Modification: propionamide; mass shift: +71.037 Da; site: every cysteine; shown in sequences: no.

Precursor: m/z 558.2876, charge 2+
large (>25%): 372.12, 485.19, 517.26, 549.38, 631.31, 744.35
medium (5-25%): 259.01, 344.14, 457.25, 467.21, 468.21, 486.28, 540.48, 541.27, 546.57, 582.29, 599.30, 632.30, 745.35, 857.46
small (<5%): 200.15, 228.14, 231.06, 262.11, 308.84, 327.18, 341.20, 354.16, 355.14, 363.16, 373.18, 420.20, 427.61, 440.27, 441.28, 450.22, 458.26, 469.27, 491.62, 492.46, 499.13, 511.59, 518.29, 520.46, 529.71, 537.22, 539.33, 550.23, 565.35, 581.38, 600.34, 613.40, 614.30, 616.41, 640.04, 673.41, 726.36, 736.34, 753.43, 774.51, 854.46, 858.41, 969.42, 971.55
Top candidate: GSNLINPGTDK - 99%
Precursor error: -1.1 ppm
Share of listed intensity explained: 82%
Observed mass: 1114.561 Da
Residues whose order the peaks leave open: G1-N3, D10-K11
Assigned peaks:
631.31,y6
744.35,y7
549.38,precursor-18^2
485.19,b5
517.26,y5
372.12,b4
344.14,a4
745.35,y7 M+1
468.21,b5-17
599.30,b6
632.30,y6 M+1
857.46,y8
582.29,b6-17
457.25,a5
467.21,b5-18
518.29,y5 M+1
581.38,b6-18
469.27,b5-17 M+1
854.46,b9
363.16,y3
858.41,y8 M+1
613.40,y6-18
600.34,b6 M+1
354.16,b4-18
373.18,b4 M+1
753.43,b8
499.13,y5-18
420.20,y4

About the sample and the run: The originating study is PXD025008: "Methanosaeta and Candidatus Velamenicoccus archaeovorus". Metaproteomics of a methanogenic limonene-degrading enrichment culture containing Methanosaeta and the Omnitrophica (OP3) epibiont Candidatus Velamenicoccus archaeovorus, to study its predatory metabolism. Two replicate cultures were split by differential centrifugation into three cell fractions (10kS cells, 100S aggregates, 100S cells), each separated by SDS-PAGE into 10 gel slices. Protease: trypsin. The peptide ions were fragmented by CID; the mass spectrometer was LTQ Orbitrap Velos. Fragment masses are of low resolution, good to about 0.5 m/z.